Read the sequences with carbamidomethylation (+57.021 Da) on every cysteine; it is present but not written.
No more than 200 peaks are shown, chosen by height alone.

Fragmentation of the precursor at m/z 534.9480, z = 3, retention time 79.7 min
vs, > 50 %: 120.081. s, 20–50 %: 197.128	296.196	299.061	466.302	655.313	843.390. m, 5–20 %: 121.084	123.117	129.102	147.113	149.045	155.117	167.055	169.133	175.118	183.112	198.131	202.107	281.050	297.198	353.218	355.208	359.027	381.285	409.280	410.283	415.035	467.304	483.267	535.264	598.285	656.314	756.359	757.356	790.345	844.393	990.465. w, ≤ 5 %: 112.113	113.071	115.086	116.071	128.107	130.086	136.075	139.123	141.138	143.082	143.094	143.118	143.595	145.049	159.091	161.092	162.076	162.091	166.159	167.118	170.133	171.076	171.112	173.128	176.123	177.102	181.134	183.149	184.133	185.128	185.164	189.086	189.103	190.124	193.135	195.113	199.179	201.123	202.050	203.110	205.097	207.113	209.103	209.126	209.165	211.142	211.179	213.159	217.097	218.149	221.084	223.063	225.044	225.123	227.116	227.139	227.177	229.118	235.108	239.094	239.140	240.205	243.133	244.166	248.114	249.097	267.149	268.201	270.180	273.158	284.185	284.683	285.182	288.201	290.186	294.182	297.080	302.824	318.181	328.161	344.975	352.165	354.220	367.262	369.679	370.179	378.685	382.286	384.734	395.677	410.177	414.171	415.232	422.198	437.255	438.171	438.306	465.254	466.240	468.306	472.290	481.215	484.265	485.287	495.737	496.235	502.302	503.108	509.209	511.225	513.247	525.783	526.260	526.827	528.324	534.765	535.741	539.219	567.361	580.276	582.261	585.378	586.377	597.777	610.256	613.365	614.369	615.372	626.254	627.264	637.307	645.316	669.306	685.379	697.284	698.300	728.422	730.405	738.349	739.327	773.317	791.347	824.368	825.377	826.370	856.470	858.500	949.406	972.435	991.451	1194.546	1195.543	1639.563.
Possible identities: {"[Delta:H(2)C(2)]-LGVLGFFSTGDQHAK": "good, 90%"}
Error: +1.2 ppm
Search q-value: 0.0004
Protein: Pyrethroid hydrolase Ces2e (Ces2e, Q8BK48)
Residues: 179-193
Order taken from the database: L1-G2
Explained peaks:
mz,ion
147.113,y1
218.149,y2
355.208,y3
483.267,y4
598.285,y5
655.313,y6
328.161,y6++
756.359,y7
378.685,y7++
843.390,y8
422.198,y8++
990.465,y9
495.737,y9++
1194.546,y11
597.777,y11++
197.128,b2
296.196,b3
409.280,b4
466.302,b5
613.365,b6
129.102,y1-H2O
130.086,y1-NH3
201.123,y2-NH3
465.254,y4-H2O
466.240,y4-NH3
580.276,y5-H2O
637.307,y6-H2O
738.349,y7-H2O
739.327,y7-NH3
369.679,y7-H2O++
825.377,y8-H2O
826.370,y8-NH3
645.316,y12-H2O++
112.113,a1
169.133,a2
268.201,a3
381.285,a4
438.306,a5
585.378,a6
143.118,internal LG-CO
161.092,internal ST-CO
171.076,internal ST-H2O
171.112,internal LG
177.102,internal GF-CO
185.164,internal VL-CO
189.086,internal ST
205.097,internal GF
207.113,internal FS-CO
209.103,internal HA
213.159,internal VL
217.097,internal FS-H2O
235.108,internal FS
270.180,internal GVL
318.181,internal LGF
352.165,internal GFF
438.171,internal GDQH
120.081,immonium F
121.084,immonium F M+1
198.131,b2 M+1
297.198,b3 M+1
370.179,y7-H2O++ M+1
382.286,a4 M+1
410.283,b4 M+1
467.304,b5 M+1
468.306,b5 M+2
496.235,y9++ M+1
586.377,a6 M+1
614.369,b6 M+1
615.372,b6 M+2
656.314,y6 M+1
757.356,y7 M+1
844.393,y8 M+1
1195.543,y11 M+1

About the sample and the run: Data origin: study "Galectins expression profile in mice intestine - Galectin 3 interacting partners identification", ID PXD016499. The sample was sourced from Mus musculus. Sample details: strain: C57BL/6; material: jejunum enterocytes. The enzyme used for digestion was trypsin. The fragments were produced by HCD.